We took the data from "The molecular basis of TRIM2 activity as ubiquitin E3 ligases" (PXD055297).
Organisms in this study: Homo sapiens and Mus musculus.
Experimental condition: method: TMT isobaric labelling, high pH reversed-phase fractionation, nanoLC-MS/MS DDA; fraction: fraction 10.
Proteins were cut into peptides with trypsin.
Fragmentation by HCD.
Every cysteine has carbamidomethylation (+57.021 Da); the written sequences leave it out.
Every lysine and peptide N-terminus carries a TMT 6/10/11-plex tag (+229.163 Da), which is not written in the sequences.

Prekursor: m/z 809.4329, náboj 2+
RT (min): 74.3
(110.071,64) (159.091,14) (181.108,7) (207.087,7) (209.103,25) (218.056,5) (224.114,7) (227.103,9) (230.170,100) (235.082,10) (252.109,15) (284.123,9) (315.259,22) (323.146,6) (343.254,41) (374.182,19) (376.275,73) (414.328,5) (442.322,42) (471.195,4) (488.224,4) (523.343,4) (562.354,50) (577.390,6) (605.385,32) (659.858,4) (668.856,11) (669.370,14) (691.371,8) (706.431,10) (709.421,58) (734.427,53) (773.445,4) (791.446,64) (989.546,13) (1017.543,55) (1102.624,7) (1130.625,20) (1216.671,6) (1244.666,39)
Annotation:
- 230.170: intact tag
- 791.446: b5
- 110.071: Imm-H
- 1017.543: b7
- 734.427: b4
- 442.322: b2
- 343.254: b1
- 1244.666: b9
- 605.385: b3
- 209.103: int HA
- 315.259: a1
- 1130.625: b8
- 374.182: y3
- 252.109: int NH
- 989.546: a7
- 706.431: a4
- 227.103: int PE
- 284.123: int EGP
- 691.371: b10(2+)
- 224.114: int NH-CO
- 181.108: int HA-CO
- 323.146: int NHA
- 1216.671: a9
- 577.390: a3
- 414.328: a2
- 471.195: y4-NH3
- 773.445: b5-H2O
- 488.224: y4
Suggested sequence: IVYEGPELNHAF (high, 90%)
Theoretical neutral mass: 1616.8401 Da
Precursor mass error: +6.9 ppm
Explained intensity: 73%
Backbone bonds with an ion: 9 of 11
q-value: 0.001
Specificity: one end was not made by the enzyme
Stretches of unproven order: P6-E7, A11-F12